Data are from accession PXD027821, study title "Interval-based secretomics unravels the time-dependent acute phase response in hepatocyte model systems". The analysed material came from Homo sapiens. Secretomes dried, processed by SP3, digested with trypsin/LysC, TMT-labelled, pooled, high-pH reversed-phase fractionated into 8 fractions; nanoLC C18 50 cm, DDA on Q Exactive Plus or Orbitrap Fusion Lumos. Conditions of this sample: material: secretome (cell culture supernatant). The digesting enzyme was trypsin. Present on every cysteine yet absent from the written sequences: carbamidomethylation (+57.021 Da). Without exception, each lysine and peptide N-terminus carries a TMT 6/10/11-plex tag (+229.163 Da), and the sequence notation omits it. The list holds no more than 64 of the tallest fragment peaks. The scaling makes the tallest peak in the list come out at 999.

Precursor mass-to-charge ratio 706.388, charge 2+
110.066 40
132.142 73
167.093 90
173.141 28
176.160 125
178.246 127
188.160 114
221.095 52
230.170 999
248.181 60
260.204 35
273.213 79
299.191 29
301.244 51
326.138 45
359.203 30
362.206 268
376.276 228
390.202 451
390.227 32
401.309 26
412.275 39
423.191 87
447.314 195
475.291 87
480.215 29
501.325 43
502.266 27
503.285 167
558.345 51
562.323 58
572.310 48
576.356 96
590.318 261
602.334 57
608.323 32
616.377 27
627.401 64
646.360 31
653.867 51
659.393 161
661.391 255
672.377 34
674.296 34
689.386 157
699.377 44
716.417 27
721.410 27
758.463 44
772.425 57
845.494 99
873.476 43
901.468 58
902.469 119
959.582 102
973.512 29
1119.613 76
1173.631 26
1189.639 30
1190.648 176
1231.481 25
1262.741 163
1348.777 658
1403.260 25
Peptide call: CLSVM[Oxidation]EAK (prob. 0.99)
PTMs: oxidation on M5
Formula: C54[13C]8H108N12[15N]2O18S2
Calculated monoisotopic mass: 1410.7617 Da
Matched intensity: 50%
Bonds covered: 7 of 7
Species: Homo sapiens
Neutral mass: 1410.761 Da
Order not shown by the fragments: none
Labelled peaks: 230.170 -> cleaved tag; 390.202 -> b_1; 590.318 -> b_3; 661.391 -> a_4; 376.276 -> y_1; 447.314 -> y_2; 503.285 -> b_2; 659.393 -> y_4-64; 689.386 -> b_4; 845.494 -> y_6-64; 576.356 -> y_3; 475.291 -> a_2; 901.468 -> b_6-64; 562.323 -> a_3; 772.425 -> b_5-64; 558.345 -> y_3-18; 572.310 -> b_3-18; 758.463 -> y_5-64